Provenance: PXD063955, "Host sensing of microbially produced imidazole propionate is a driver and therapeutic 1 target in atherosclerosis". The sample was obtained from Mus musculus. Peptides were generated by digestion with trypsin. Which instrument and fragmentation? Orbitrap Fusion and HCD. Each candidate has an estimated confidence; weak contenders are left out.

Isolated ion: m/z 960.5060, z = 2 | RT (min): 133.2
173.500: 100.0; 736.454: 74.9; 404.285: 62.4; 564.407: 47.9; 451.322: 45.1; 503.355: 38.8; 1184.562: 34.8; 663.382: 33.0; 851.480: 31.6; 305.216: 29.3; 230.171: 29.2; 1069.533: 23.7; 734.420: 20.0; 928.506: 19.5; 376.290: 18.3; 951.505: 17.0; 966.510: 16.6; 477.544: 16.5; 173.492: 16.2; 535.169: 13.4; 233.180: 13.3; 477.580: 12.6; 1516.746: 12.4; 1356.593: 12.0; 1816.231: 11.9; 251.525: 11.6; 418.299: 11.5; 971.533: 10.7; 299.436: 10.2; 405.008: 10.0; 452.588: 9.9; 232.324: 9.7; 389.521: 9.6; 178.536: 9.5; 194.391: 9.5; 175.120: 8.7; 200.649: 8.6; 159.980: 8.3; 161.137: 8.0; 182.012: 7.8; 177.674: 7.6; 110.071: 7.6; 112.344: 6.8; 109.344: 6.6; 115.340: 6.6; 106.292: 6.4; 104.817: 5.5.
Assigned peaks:
- 451.322: y1 +K(tmtpro)
- 564.407: y2 +I
- 736.454: y4 +GD
- 851.480: y5 +N(deam)
- 966.510: y6 +D
- 1516.746: y11
- 404.285: b1 +(tmtpro)-V
- 503.355: b2 +V
- 663.382: b3 +C(cam)
- 734.420: b4 +A
- 1069.533: b7 +GYD
- 1184.562: b8 +N(deam)
- 1356.593: b10 +GD
- 376.290: a1
- 951.505: precursor-18^2
- 305.216: intact tag
Candidate peptides:
1) (tmtpro)-VVC(cam)AGYDN(deam)GDIK(tmtpro) (very high, 99%)
Elemental formula: C71[13C]14H136N16[15N]4O27S; Monoisotopic mass: 1918.9956 Da; Matched intensity: 55%